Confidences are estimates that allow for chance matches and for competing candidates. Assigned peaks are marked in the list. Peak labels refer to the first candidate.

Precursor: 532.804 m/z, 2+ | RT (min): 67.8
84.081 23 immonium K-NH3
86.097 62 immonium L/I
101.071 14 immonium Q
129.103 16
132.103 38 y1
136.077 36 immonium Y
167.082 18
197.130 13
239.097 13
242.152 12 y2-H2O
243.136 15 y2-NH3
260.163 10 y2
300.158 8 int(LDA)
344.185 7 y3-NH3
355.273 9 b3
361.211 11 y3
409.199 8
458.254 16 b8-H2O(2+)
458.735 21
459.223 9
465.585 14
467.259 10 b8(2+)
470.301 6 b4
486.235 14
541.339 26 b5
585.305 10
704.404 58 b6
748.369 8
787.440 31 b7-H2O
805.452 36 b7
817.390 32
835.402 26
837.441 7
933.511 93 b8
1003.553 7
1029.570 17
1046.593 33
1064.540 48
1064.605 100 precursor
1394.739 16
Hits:
* KLLDAYTQI (confidence 99%)
Mods: none; Formula: C49H81N11O15; Protein: M-phase phosphoprotein 9 (MPHOSPH9, Q99550); Residues: 772-780; Species: Homo sapiens; Neutral mass: 1063.593 Da; Order taken from the database: K1-L3
Further peaks fit a co-eluting peptide: RVDDVYSVL [z=2] - 486.24 = b4; 585.31 = b5; 748.37 = b6; 835.40 = b7

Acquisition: The sample comes from Homo sapiens. Conditions of this sample: run type: fraction series; strain: SK-N-MC expressing HLA-A*02:01; material: cells; health: Ewing sarcoma; treatment: untreated; extract: HLA class I peptides (bb7.2 immunoprecipitation); fraction: 2. Protease digestion: not performed. The peptides were measured on Orbitrap Fusion.